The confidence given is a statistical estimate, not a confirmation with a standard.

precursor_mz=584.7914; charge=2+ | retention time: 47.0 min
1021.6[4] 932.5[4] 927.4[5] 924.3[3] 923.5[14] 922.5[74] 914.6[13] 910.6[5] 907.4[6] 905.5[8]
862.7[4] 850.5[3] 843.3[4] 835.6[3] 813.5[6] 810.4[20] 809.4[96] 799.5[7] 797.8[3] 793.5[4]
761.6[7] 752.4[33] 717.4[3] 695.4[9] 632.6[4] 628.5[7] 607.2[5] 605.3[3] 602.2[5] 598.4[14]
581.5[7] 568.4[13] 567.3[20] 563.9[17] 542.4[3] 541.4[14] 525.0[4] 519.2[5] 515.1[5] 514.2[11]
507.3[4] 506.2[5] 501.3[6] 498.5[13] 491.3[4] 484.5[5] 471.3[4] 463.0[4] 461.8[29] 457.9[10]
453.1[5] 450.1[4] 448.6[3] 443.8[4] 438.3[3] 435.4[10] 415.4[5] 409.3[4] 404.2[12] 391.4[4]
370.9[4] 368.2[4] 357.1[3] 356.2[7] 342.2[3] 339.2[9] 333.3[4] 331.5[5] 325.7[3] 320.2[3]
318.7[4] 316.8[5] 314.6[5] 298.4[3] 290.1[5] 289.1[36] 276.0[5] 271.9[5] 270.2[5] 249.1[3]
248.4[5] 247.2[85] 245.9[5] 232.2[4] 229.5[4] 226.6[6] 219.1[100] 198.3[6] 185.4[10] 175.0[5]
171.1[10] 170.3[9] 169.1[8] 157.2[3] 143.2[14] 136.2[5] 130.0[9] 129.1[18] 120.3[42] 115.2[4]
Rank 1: FVLGGQYDGGR
Probability: 0.99
Alternatives: none
Chemical formula: C52H77N15O16
Theoretical neutral mass: 1167.5673 Da
Explained intensity: 52%
Bond coverage: 9 of 10
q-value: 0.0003
Measured neutral mass: 1167.568 Da
Order not shown by the fragments: G10-R11
Explained peaks:
- 219.1: a2
- 809.4: y8
- 247.2: b2
- 922.5: y9
- 289.1: y3
- 752.4: y7
- 461.8: y9(2+)
- 567.3: y5
- 810.4: y8 iso1
- 923.5: y9 iso1
- 404.2: y4
- 339.2: y6-H2O(2+)
- 695.4: y6
- 905.5: y9-NH3
- 136.2: Y immonium
- 232.2: y2
- 1021.6: y10
- 157.2: y1-H2O

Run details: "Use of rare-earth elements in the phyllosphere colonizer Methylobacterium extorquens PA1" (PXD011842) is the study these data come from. The biological material was derived from Methylorubrum extorquens PA1. The sample: strain: PA1; material: bacterial cells. Protein cleavage by trypsin. These are HCD spectra acquired on Orbitrap Fusion. The fragment scans are low resolution (about ±0.5 m/z).